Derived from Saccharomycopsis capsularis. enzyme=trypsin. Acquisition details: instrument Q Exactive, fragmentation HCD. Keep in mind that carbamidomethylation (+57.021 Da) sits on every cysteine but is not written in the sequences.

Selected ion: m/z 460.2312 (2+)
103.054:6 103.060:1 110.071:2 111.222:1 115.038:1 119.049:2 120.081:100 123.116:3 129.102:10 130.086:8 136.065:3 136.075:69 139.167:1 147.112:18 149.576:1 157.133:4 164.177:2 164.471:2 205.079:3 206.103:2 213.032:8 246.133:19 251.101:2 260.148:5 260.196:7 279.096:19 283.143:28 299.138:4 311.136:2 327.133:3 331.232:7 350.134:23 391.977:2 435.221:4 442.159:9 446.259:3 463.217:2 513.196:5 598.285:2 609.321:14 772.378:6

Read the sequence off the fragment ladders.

Precursor record: m/z 460.2312 | charge 2+ | neutral mass 918.448 Da.

y-ion series, C-terminus onward, starting at 19.018 (water plus a proton):
y1 147.112: +128.094 = K
y2 260.196: +113.084 = L/I
y3 331.232: +71.036 = A
y4 446.259: +115.027 = D
y5 609.321: +163.062 = Y
y6 772.378: +163.057 = Y
Taking the last y ion from MH+ leaves 147.08 = F

Peptide matched to the spectrum: FYYDAIK, computed mass 918.449 Da. Telling L from I takes more than these masses.

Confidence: 0.99
Fragment annotation:
mz,ion
147.112,y1 +K
260.196,y2 +I
331.232,y3 +A
446.259,y4 +D
609.321,y5 +Y
772.378,y6 +Y
311.136,b2 +FY
129.102,y1-H2O
130.086,y1-NH3
283.143,a2
251.101,internal YD-CO
279.096,internal YD
299.138,internal YY-CO
327.133,internal YY
350.134,internal YDA
442.159,internal YYD
463.217,internal YDAI
513.196,internal YYDA
120.081,imm. F
136.075,imm. Y